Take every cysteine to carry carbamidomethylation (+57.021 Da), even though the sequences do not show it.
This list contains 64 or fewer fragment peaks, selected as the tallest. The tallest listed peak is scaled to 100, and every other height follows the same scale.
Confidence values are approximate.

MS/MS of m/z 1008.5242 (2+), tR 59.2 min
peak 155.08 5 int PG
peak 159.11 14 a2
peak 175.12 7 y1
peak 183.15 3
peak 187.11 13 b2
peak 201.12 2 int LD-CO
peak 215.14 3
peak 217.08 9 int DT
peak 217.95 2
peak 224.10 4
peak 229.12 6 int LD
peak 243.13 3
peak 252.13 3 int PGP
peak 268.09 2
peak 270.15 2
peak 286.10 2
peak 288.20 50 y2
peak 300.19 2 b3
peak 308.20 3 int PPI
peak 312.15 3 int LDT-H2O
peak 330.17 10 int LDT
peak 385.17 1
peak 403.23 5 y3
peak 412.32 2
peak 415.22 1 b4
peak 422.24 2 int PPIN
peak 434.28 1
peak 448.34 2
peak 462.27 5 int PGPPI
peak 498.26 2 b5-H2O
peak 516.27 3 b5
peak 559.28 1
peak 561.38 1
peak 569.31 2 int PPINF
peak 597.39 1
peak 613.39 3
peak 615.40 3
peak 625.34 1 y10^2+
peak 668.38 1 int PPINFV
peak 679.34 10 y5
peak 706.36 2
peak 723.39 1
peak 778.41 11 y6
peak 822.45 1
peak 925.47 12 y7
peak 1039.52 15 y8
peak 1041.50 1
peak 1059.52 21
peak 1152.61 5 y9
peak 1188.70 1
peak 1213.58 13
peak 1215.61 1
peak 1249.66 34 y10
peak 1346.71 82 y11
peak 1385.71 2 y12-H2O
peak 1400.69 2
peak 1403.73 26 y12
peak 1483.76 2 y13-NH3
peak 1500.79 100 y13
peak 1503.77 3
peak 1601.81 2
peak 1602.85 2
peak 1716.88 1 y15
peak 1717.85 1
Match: SVLDTPGPPINFVFEDIR
Estimated probability: 0.99
PTMs: none
Theoretical neutral mass: 2015.0364 Da
Precursor error: -1.3 ppm
Source protein: Titin (Ttn, A2ASS6)
Position in protein: 16586-16603
Species: Mus musculus
Termini: one end was not made by the enzyme
Residues whose order the peaks leave open: S1-V2, F14-E15

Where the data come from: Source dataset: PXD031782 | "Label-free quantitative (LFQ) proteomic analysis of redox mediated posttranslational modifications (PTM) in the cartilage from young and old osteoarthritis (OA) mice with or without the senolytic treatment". The sample was prepared from Mus musculus. Peptides were generated by digestion with trypsin. Tandem mass spectra were obtained on Q Exactive HF.